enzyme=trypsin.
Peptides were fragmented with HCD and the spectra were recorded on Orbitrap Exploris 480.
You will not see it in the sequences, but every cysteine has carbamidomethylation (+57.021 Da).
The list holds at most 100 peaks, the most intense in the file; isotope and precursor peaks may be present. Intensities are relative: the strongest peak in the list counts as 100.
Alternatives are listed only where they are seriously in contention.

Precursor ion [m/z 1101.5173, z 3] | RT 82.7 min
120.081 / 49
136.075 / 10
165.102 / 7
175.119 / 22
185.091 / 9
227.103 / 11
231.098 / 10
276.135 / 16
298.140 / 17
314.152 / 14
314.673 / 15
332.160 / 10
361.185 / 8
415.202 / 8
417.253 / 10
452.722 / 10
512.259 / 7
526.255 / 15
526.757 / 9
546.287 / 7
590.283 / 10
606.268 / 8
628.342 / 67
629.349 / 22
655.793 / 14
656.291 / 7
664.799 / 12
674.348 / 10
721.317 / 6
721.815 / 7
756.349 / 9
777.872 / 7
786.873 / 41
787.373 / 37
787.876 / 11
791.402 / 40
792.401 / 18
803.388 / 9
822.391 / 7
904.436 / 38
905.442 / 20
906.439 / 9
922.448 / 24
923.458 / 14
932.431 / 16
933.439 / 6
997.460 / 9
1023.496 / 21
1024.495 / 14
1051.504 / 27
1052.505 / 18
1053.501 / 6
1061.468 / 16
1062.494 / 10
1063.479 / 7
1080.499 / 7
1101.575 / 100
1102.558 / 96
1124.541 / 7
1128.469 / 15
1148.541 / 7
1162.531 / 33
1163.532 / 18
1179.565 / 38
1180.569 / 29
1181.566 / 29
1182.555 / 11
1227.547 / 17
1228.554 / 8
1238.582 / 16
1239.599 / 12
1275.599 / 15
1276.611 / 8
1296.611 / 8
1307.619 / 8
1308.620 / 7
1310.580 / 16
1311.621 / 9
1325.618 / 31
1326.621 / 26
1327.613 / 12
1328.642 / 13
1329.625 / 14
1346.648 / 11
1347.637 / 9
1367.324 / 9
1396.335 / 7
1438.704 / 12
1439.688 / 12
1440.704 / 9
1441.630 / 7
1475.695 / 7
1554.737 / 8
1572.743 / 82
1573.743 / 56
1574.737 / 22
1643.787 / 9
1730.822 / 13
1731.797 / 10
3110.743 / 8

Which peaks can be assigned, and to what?
175.119	y1
231.098	b2
298.140	internal-APE
417.253	y3
526.255	internal-PVAEE
546.287	y4
674.348	y5
756.349	b7
777.872	y13-H2O^2
786.873	y13^2
787.373	y13^2 isotope
787.876	y13^2 2nd isotope
803.388	y6
822.391	y14^2
922.448	y16^2
932.431	y7
933.439	y7 isotope
1061.468	y8
1128.469	b11
1162.531	y9
1163.532	y9 isotope
1227.547	b12
1228.554	b12 isotope
1275.599	y10
1276.611	y10 isotope
1310.580	b13-H2O
1328.642	y11-H2O
1346.648	y11
1441.630	b14-H2O
1475.695	y12
1554.737	y13-H2O
1572.743	y13
1573.743	y13 isotope
1574.737	y13 2nd isotope
1643.787	y14
1730.822	y15

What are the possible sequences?
* TEPVAEEGEDAVTMLSAPEALTEEEQEELR	0.90

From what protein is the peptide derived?
Tumor protein D52 (Tpd52, Q62393), residues 50 to 79.